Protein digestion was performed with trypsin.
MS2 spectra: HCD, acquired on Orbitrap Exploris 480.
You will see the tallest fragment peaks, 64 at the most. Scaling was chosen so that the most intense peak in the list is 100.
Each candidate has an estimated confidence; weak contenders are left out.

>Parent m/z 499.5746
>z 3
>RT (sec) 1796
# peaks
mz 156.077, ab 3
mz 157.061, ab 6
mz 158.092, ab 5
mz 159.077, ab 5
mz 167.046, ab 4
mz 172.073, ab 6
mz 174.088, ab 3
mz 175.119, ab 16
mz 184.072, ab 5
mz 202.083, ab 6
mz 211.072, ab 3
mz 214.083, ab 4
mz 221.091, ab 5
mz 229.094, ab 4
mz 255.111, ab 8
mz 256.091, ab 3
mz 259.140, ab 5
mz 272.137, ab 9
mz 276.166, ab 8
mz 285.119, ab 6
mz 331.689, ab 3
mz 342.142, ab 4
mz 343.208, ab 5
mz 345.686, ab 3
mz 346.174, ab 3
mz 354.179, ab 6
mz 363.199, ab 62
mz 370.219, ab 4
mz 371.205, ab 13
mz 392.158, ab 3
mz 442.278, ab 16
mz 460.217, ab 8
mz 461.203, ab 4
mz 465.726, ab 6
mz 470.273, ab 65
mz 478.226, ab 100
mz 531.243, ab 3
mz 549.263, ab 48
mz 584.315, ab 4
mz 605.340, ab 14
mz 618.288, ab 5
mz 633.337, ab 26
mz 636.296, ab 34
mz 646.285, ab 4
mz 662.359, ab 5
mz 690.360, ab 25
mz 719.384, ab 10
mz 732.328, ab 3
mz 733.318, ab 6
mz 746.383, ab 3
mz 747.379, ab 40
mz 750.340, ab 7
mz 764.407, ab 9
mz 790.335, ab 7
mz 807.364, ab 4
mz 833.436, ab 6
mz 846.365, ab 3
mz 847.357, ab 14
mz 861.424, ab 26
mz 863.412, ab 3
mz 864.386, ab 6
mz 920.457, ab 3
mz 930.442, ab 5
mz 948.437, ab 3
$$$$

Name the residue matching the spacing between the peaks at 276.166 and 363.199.
A gap of 87.033 fits serine (S), residue mass 87.032.

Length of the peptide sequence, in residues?
Residues: 14.

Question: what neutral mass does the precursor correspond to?
Evaluating 3 × (m/z − 1.00728) gives 1495.702 Da.

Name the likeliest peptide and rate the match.
DRVVYGGNSADSTR
Posterior probability: 99%
Could also be: n/a

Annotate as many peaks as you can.
175.119 -> y1 | 276.166 -> y2 | 363.199 -> y3 | 478.226 -> y4 | 549.263 -> y5 | 636.296 -> y6 | 750.340 -> y7 | 807.364 -> y8 | 864.386 -> y9 | 272.137 -> b2 | 371.205 -> b3 | 470.273 -> b4 | 633.337 -> b5 | 690.360 -> b6 | 345.686 -> b6^2+ | 747.379 -> b7 | 861.424 -> b8 | 158.092 -> y1-NH3 | 259.140 -> y2-NH3 | 346.174 -> y3-NH3 | 460.217 -> y4-H2O | 461.203 -> y4-NH3 | 618.288 -> y6-H2O | 732.328 -> y7-H2O | 733.318 -> y7-NH3 | 790.335 -> y8-NH3 | 846.365 -> y9-H2O | 847.357 -> y9-NH3 | 255.111 -> b2-NH3 | 354.179 -> b3-NH3 | 930.442 -> b9-H2O | 465.726 -> b9-H2O^2+ | 343.208 -> a3 | 442.278 -> a4 | 605.340 -> a5 | 662.359 -> a6 | 719.384 -> a7 | 159.077 -> int(SA) | 172.073 -> int(GN) | 174.088 -> int(NS-CO) | 184.072 -> int(NS-H2O) | 202.083 -> int(NS) | 221.091 -> int(YG) | 229.094 -> int(GGN) | 392.158 -> int(YGGN)

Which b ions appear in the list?
b2, b3, b4, b5, b6, b7 and b8.

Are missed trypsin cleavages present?
1 skipped, after R2.